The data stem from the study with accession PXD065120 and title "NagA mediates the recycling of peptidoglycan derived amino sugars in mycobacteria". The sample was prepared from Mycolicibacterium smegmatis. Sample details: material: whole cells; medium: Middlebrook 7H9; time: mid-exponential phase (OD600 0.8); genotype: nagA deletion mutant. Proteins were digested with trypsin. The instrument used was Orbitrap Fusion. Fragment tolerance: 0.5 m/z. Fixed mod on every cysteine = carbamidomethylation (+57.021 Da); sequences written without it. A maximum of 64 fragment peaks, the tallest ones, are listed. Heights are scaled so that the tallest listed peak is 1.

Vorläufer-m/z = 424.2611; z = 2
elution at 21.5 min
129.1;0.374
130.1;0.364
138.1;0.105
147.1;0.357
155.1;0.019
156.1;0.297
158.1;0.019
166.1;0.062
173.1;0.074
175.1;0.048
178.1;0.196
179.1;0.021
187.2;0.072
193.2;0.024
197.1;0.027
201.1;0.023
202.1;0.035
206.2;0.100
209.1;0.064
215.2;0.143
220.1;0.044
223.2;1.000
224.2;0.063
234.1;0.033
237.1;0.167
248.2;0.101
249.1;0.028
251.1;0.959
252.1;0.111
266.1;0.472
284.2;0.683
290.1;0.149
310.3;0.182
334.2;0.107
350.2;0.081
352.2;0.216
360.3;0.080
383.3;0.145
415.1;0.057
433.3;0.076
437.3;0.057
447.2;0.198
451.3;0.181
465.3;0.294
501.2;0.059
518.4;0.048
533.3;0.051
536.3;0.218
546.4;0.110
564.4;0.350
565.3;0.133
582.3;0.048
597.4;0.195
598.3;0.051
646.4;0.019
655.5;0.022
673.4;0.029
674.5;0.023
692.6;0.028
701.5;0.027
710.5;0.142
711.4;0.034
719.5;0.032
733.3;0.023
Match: HLTLVHK
Confidence: 0.99
Other possibilities: none found
PTMs: none; Elemental formula: C39H66N12O9; Precursor error: +0.1 ppm; Explained intensity: 62%; Bond coverage: 6 of 6; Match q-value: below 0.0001; Protein match: 3-isopropylmalate dehydrogenase (leuB, I7G821); Precursor neutral mass: 846.508 Da; Stretches of unproven order: none
Assigned peaks:
147.1  y1
284.2  y2
383.3  y3
597.4  y5
710.5  y6
251.1  b2
352.2  b3
465.3  b4
564.4  b5
701.5  b6
129.1  y1-H2O
266.1  y2-H2O
692.6  y6-H2O
334.2  b3-H2O
447.2  b4-H2O
546.4  b5-H2O
223.2  a2
437.3  a4
673.4  a6
565.3  b5 13C
598.3  y5 13C
711.4  y6 13C